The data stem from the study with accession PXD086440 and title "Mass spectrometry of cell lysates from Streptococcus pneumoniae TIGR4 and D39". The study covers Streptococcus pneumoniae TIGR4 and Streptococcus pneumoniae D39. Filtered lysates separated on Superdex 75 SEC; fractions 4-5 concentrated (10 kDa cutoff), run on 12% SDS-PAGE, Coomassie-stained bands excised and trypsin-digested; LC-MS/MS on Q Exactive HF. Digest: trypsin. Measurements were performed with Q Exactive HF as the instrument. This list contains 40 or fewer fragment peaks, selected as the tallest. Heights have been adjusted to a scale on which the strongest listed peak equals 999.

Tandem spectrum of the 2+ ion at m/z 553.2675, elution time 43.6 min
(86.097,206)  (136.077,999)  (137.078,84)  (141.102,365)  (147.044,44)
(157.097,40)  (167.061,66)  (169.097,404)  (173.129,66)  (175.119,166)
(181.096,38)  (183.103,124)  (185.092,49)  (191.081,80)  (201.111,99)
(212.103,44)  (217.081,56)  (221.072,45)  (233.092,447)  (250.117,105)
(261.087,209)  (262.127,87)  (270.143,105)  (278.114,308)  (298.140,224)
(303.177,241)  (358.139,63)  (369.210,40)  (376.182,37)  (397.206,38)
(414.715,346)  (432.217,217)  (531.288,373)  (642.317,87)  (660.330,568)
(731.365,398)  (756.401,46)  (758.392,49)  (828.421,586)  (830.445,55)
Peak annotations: 175.119 [y(1)+], 303.177 [y(3)+], 432.217 [y(4)+], 531.288 [y(5)+], 660.330 [y(6)+], 731.365 [y(7)+], 828.421 [y(8)+], 414.715 [y(8)++], 278.114 [b(2)+], 642.317 [y(6)-H2O+], 261.087 [b(2)-NH3+], 358.139 [b(3)-NH3+], 250.117 [a(2)+], 141.102 [int. PA-CO], 169.097 [int. PA], 212.103 [int. NP], 298.140 [int. PAE], 397.206 [int. PAEV], 136.077 [immonium Y], 137.078 [immonium Y 13C]
Peptide call: YNPAEVEAGR, 99%
Mods: none
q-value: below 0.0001
Protein's organism: Streptococcus pneumoniae
Observed mass: 1104.520 Da
Order taken from the database: Y1-N2, A8-G9